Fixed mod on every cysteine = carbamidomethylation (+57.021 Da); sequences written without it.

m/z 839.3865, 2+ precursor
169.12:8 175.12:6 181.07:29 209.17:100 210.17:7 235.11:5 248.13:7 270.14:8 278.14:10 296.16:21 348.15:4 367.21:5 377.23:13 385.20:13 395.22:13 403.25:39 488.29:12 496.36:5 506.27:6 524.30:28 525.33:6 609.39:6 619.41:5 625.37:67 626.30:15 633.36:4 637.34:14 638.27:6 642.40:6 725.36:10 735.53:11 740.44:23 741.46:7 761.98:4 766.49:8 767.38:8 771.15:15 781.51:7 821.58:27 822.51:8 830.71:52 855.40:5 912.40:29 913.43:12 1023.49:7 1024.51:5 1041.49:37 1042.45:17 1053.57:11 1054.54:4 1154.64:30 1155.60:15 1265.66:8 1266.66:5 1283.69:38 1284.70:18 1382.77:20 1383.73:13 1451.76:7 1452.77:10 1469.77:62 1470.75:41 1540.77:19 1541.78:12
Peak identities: 175.12: y1 +R; 488.29: y5; 625.37: y6 +H; 740.44: y7 +D; 855.40: y8 +D; 912.40: y9 +G; 1041.49: y10 +E; 1154.64: y11 +I; 1283.69: y12 +E; 642.40: y12 2+; 1382.77: y13 +V; 1469.77: y14 +S; 735.53: y14 2+; 1540.77: y15 +A; 771.15: y15 2+; 209.17: b2 +HA; 296.16: b3 +S; 395.22: b4 +V; 524.30: b5 +E; 637.34: b6 +I; 766.49: b7 +E; 1053.57: b10 +GDD; 1023.49: y10-H2O; 1265.66: y12-H2O; 633.36: y12-H2O 2+; 1451.76: y14-H2O; 1452.77: y14-NH3; 761.98: y15-H2O 2+; 278.14: b3-H2O; 377.23: b4-H2O; 506.27: b5-H2O; 619.41: b6-H2O; 403.25: b8-H2O 2+; 181.07: a2; 367.21: a4; 496.36: a5; 609.39: a6; 830.71: prec-H2O 2+; 525.33: b5 isotope; 626.30: y6 isotope; 638.27: b6 isotope; 741.46: y7 isotope; 913.43: y9 isotope; 1042.45: y10 isotope; 1054.54: b10 isotope; 1155.60: y11 isotope; 1284.70: y12 isotope; 1383.73: y13 isotope; 1470.75: y14 isotope; 1541.78: y15 isotope
Candidates:
1) HASVEIEGDDHGANAR	0.99
PTMs: none
Elemental formula: C67H104N24O27
Calculated mass: 1676.7503 Da
Matched intensity: 89%
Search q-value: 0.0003
Protein: Uncharacterized protein (Tb10.26.0630, Q389K6)
Location: 682-697
Organism: Trypanosoma brucei
Neutral mass: 1676.758 Da
Order taken from the database: G12-A15

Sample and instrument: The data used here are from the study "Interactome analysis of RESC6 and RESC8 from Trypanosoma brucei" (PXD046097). Source species: Trypanosoma brucei. Conditions of this sample: strain: procyclic form 29-13; material: mitochondrial extract; extract: streptavidin pulldown of biotinylated proteins; genotype: RESC8-TurboID, RESC14 RNAi. Protease for the digest: trypsin. How were the spectra acquired? On Orbitrap Fusion Lumos, using HCD. MS2 resolution: low (0.5 m/z tolerance).